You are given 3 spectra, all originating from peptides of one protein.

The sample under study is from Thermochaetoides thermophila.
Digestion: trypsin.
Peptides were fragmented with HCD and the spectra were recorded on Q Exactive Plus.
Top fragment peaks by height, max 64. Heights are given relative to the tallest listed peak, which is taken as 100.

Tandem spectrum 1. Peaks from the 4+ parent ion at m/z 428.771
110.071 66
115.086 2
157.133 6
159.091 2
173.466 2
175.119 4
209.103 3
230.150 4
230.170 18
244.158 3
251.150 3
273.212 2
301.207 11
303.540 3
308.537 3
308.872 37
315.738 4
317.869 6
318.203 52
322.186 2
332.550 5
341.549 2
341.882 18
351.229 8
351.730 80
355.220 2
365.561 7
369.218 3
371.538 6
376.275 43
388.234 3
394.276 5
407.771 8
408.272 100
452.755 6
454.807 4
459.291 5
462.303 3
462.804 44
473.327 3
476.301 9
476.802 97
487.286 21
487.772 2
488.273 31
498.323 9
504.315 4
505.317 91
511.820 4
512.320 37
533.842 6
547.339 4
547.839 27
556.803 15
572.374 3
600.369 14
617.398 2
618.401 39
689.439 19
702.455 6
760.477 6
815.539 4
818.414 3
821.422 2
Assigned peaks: 376.275 = y1 | 505.317 = y2 | 618.401 = y3 | 689.439 = y4 | 760.477 = y5 | 702.455 = b2 | 351.730 = b2 2+ | 815.539 = b3 | 408.272 = b3 2+ | 476.802 = b4 2+ | 318.203 = b4 3+ | 512.320 = b5 2+ | 341.882 = b5 3+ | 547.839 = b6 2+ | 365.561 = b6 3+ | 244.158 = y2-H2O 2+ | 209.103 = int HA | 251.150 = int LH | 322.186 = int LHA | 110.071 = Imm-H | 230.170 = whole tag
Suggested sequence: (tmt)-K(tmt)DLHAAIEK(tmt) [0.99]

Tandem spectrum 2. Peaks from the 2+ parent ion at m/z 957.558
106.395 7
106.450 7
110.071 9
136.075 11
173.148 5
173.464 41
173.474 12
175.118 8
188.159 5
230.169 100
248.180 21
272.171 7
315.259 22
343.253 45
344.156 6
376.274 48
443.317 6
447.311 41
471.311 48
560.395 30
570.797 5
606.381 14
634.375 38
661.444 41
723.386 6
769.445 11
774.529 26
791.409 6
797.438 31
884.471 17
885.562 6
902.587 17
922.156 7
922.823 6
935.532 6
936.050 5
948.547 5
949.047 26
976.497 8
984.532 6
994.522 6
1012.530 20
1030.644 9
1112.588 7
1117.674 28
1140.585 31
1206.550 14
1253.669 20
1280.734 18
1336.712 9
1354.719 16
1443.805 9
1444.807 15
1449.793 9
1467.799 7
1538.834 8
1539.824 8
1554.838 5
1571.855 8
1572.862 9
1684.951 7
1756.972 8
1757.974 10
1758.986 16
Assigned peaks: 376.274 = y1 | 447.311 = y2 | 560.395 = y3 | 661.444 = y4 | 774.529 = y5 | 902.587 = y6 | 1030.644 = y7 | 1117.674 = y8 | 1280.734 = y9 | 1443.805 = y10 | 1571.855 = y11 | 343.253 = b1 | 471.311 = b2 | 634.375 = b3 | 797.438 = b4 | 884.471 = b5 | 1012.530 = b6 | 1140.585 = b7 | 1253.669 = b8 | 1354.719 = b9 | 1467.799 = b10 | 1538.834 = b11 | 885.562 = y6-NH3 | 1554.838 = y11-NH3 | 994.522 = b6-H2O | 1336.712 = b9-H2O | 1449.793 = b10-H2O | 315.259 = a1 | 443.317 = a2 | 606.381 = a3 | 769.445 = a4 | 984.532 = a6 | 1112.588 = a7 | 948.547 = precursor-H2O 2+ | 949.047 = precursor-NH3 2+ | 344.156 = int SQQ | 136.075 = Imm-Y | 230.169 = whole tag | 1444.807 = y10 13C | 1572.862 = y11 13C
Suggested sequence: (tmt)-LQYYSQQITLAK(tmt) [0.99]

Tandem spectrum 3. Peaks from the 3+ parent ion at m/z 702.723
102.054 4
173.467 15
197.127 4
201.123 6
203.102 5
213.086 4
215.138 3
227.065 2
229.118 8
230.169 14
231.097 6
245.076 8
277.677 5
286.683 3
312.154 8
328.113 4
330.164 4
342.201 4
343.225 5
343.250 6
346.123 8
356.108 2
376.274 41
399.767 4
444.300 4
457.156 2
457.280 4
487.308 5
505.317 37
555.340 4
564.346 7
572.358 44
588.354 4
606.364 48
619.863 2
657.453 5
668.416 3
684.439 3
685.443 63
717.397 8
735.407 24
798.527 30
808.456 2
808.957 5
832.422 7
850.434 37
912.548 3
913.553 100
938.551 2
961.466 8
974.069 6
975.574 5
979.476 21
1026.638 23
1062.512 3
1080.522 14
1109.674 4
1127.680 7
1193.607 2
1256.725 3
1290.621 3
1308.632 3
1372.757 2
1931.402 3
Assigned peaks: 376.274 = y1 | 505.317 = y2 | 606.364 = y3 | 735.407 = y4 | 850.434 = y5 | 979.476 = y6 | 1080.522 = y7 | 1193.607 = y8 | 1308.632 = y9 | 343.250 = b1 | 444.300 = b2 | 572.358 = b3 | 685.443 = b4 | 798.527 = b5 | 913.553 = b6 | 1026.638 = b7 | 1127.680 = b8 | 1256.725 = b9 | 487.308 = y2-H2O | 588.354 = y3-H2O | 717.397 = y4-H2O | 832.422 = y5-H2O | 961.466 = y6-H2O | 1062.512 = y7-H2O | 1290.621 = y9-H2O | 668.416 = b4-NH3 | 1109.674 = b8-H2O | 197.127 = int LT-H2O | 201.123 = int LD-CO | 203.102 = int TE-CO | 213.086 = int TE-H2O | 215.138 = int LT | 227.065 = int ED-H2O | 229.118 = int LD | 231.097 = int TE | 245.076 = int ED | 312.154 = int DLT-H2O | 328.113 = int TED-H2O | 330.164 = int DLT | 342.201 = int LLD | 346.123 = int TED | 102.054 = Imm-E | 230.169 = whole tag
Suggested sequence: (tmt)-LTQLLDLTEDETEK(tmt) [0.99]

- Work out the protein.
  26S proteasome regulatory subunit rpn5-like protein (CTHT_0014020, G0S1L4, Chaetomium thermophilum).

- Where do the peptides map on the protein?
  KDLHAAIEK (29-37), LQYYSQQITLAK (246-257), LTQLLDLTEDETEK (399-412).

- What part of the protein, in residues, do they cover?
  A total of 35 of 493 residues (7%).